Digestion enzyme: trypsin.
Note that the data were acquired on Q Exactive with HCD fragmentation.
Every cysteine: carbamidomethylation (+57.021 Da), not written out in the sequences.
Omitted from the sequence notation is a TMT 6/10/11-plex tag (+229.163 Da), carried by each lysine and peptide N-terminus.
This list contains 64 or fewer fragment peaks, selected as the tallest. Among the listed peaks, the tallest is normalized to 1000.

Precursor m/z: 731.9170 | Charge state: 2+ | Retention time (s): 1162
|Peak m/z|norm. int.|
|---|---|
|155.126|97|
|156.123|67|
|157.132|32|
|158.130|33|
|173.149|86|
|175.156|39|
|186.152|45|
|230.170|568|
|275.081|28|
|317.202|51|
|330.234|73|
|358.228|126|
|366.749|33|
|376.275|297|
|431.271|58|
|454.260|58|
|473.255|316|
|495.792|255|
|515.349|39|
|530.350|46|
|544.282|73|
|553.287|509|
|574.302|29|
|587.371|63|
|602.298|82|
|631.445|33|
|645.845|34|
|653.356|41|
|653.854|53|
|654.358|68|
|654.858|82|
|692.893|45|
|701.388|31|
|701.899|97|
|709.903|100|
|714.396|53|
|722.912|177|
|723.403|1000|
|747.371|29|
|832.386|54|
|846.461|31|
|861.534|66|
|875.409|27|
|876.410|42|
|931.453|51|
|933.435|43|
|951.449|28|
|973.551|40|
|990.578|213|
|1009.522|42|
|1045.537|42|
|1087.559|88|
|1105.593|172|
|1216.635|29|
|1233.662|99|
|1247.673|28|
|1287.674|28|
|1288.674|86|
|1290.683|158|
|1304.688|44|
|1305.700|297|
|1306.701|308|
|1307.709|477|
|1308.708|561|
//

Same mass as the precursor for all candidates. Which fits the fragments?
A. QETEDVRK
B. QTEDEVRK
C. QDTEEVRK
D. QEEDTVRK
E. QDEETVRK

The answer is E, QDEETVRK.

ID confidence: 0.99
Ion assignments:
- 723.403: prec-NH3 2+
- 230.170: intact tag
- 473.255: b2
- 376.275: y1
- 495.792: y6 2+
- 990.578: y6
- 722.912: prec-H2O 2+
- 358.228: b1
- 1087.559: b7
- 602.298: b3
- 330.234: a1
- 544.282: b7 2+
- 861.534: y5
- 431.271: y5 2+
- 832.386: b5
- 931.453: b6
- 973.551: y6-NH3
- 515.349: y2-NH3
- 631.445: y3
- 366.749: y4 2+
- 574.302: a3